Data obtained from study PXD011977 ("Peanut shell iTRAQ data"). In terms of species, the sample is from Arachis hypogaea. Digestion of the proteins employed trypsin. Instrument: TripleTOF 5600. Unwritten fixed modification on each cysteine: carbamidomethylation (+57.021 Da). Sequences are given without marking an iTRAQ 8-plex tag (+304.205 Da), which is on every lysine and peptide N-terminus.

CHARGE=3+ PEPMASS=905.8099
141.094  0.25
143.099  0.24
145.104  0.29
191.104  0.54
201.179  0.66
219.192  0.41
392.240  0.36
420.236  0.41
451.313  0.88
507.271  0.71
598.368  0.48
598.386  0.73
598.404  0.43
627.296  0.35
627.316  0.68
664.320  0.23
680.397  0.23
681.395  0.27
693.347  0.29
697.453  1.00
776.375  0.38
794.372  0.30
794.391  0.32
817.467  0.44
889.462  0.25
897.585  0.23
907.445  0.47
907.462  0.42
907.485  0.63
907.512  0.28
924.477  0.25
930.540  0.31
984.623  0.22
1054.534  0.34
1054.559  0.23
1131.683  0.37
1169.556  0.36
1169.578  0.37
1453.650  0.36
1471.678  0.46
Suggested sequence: SN[Deamidated]GETLFDTNSLFSSLVFK
Estimated probability: 98%
Chemical formula: C109[13C]14H191N27[15N]2O39
Intensity explained: 45%
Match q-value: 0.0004
Observed mass: 2714.408 Da
Identified fragments:
141.094  0.25 unassigned
143.099  0.24 unassigned
145.104  0.29 unassigned
191.104  0.54 unassigned
201.179  0.66 unassigned
219.192  0.41 unassigned
392.240  0.36 b1
420.236  0.41 unassigned
451.313  0.88 y1
507.271  0.71 b2
598.368  0.48 unassigned
598.386  0.73 y2
598.404  0.43 unassigned
627.296  0.35 unassigned
627.316  0.68 unassigned
664.320  0.23 unassigned
680.397  0.23 unassigned
681.395  0.27 unassigned
693.347  0.29 b4
697.453  1.00 y3
776.375  0.38 b5-18
794.372  0.30 unassigned
794.391  0.32 b5
817.467  0.44 unassigned
889.462  0.25 b6-18
897.585  0.23 y5
907.445  0.47 unassigned
907.462  0.42 b6
907.485  0.63 unassigned
907.512  0.28 unassigned
924.477  0.25 unassigned
930.540  0.31 unassigned
984.623  0.22 unassigned
1054.534  0.34 b7
1054.559  0.23 unassigned
1131.683  0.37 y7
1169.556  0.36 b8
1169.578  0.37 unassigned
1453.650  0.36 b11-18
1471.678  0.46 b11